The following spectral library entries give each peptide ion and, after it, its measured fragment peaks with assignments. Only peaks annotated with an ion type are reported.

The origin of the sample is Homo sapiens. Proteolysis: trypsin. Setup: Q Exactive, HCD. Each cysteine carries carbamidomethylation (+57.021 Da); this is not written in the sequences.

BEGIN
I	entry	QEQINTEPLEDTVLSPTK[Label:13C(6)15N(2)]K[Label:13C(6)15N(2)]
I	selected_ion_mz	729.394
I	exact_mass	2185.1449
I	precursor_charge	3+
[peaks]
101.071 <620> a1
102.055 <494> imm. E
137.116 <598> y1-H2O
155.127 <208> y1
230.112 <198> a2
240.098 <236> b2-H2O
241.081 <441> b2-NH3
258.108 <380> b2
291.235 <170> y2
335.216 <355> internal PTK[Label:13C(6)15N(2)]
340.187 <320> internal EPL
368.156 <178> b3-H2O
369.139 <1000> b3-NH3
386.166 <289> b3
455.213 <883> internal PLED
481.241 <188> b4-H2O
489.336 <685> y4
576.367 <669> y5
595.285 <167> b5-H2O
672.394 <602> y12²⁺
689.450 <684> y6
788.521 <292> y7
825.369 <426> b7-H2O
826.361 <235> b7-NH3
889.568 <272> y8
1004.598 <473> y9
1133.632 <397> y10
1343.776 <729> y12
END
Conf.: 90%